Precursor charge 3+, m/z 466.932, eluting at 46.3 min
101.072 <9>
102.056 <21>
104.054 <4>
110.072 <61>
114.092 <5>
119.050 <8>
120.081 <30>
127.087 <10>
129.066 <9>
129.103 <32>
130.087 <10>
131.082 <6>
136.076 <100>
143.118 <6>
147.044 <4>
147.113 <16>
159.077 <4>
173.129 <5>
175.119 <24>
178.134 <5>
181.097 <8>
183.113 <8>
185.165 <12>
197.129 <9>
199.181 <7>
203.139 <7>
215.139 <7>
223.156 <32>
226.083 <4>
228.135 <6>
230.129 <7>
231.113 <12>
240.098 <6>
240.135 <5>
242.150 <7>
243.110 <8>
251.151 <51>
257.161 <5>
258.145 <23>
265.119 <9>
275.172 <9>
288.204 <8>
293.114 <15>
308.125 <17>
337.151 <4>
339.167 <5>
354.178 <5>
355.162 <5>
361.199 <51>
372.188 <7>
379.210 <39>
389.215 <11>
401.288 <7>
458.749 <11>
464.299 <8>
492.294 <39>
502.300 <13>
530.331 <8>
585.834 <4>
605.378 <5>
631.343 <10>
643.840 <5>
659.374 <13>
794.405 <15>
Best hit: HLQIIYEINQK, 0.99
PTMs: none
Calculated mass: 1397.7667 Da
Taxon: Equus caballus
Neutral mass: 1397.774 Da
Order taken from the database: H1-L2
Fragment matches: 101.072 -> immonium Q, 102.056 -> immonium E, 110.072 -> immonium H, 129.103 -> y1-H2O, 130.087 -> y1-NH3, 136.076 -> immonium Y, 147.113 -> y1, 223.156 -> a2, 228.135 -> int IN, 242.150 -> int LQ, 243.110 -> int NQ, 251.151 -> b2, 257.161 -> y2-H2O, 258.145 -> y2-NH3, 265.119 -> int YE-CO, 275.172 -> y2, 293.114 -> int YE, 361.199 -> b3-H2O, 372.188 -> y3-NH3, 379.210 -> b3, 389.215 -> y3, 464.299 -> a4, 492.294 -> b4, 502.300 -> y4, 605.378 -> b5, 631.343 -> y5, 794.405 -> y6

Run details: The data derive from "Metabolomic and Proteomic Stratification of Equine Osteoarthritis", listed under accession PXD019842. The biological material was derived from Equus caballus. Sample details: material: synovial fluid; extract: ProteoMiner depleted. The digest was prepared with trypsin. Instrument of acquisition: Q Exactive.